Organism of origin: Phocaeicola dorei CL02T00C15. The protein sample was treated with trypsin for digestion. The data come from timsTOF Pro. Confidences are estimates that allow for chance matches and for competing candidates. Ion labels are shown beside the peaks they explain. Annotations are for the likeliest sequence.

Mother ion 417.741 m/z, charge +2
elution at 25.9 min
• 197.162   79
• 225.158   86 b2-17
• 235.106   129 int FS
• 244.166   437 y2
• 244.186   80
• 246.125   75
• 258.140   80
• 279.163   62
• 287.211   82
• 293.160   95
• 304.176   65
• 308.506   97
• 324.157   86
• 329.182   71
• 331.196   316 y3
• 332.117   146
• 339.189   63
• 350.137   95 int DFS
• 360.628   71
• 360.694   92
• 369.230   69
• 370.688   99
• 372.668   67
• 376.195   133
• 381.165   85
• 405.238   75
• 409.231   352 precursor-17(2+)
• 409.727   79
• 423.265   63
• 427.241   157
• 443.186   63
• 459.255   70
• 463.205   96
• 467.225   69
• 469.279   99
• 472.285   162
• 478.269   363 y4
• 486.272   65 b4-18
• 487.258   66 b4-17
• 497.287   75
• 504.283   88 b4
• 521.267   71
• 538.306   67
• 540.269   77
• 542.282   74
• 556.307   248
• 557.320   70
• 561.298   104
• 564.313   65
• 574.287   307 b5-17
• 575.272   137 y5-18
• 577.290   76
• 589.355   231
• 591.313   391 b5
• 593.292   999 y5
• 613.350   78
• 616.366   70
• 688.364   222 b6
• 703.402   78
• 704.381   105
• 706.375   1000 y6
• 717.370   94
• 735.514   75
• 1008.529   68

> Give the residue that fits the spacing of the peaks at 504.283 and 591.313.
Gap of 87.030 observed, consistent with residue mass 87.032 for serine (S).

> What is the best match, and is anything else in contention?
  KIDFSPK (confidence 99%)

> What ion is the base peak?
The ion y6 accounts for m/z 706.375: the last 6 residues (IDFSPK), charge 1+.

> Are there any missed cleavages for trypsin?
It contains 1, located after K1.